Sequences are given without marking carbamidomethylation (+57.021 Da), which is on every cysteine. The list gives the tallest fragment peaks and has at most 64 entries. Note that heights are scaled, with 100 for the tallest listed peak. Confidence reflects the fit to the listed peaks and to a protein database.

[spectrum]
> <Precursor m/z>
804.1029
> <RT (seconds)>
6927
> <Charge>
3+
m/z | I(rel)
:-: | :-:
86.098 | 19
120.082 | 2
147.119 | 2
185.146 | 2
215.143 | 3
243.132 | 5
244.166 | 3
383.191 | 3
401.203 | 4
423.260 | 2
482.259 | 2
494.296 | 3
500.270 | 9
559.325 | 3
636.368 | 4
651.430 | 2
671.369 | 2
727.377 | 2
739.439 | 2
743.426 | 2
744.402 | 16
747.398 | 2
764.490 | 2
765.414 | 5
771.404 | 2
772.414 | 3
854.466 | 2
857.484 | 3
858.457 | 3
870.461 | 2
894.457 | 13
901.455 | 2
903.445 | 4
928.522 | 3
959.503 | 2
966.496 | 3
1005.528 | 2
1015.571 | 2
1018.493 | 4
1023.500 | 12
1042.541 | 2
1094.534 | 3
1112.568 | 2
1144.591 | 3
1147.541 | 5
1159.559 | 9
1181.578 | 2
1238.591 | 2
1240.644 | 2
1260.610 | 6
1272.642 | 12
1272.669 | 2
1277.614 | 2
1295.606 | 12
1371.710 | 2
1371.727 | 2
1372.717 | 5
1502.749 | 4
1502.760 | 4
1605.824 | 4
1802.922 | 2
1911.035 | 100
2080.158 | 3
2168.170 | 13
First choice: LESAVPVVNKLLEDMTNELAPK 0.90
PTMs: none | Theoretical neutral mass: 2409.2825 Da | Matched intensity: 51% | Order not shown by the fragments: L1-E2, S3-A4, P6-L11, N17-A20, P21-K22
Peak labels: 86.098 is immonium L/I; 215.143 is a2; 243.132 is b2; 244.166 is y2; 383.191 is b4-H2O; 401.203 is b4; 482.259 is b5-H2O; 500.270 is b5; 671.369 is y6; 772.414 is y7; 870.461 is b16^2+; 903.445 is y8; 1018.493 is y9; 1147.541 is y10; 1260.610 is y11; 1911.035 is y17; 2168.170 is y20

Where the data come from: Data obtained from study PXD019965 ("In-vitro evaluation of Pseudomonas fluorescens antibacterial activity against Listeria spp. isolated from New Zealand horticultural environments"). The sample derives from Pseudomonas fluorescens. Pseudomonas fluorescens isolates from an apple packhouse that inhibit Listeria on solid media were profiled by whole-cell lysate proteomics to compare secretion system proteins, especially the type VI secretion system, among strains. Four strains were analysed. Conditions of this sample: material: cells; medium: BHI broth; time: 24 h growth; extract: whole-cell lysate, tryptic digest. Enzyme used for proteolysis: trypsin. These spectra were measured on TripleTOF 6600.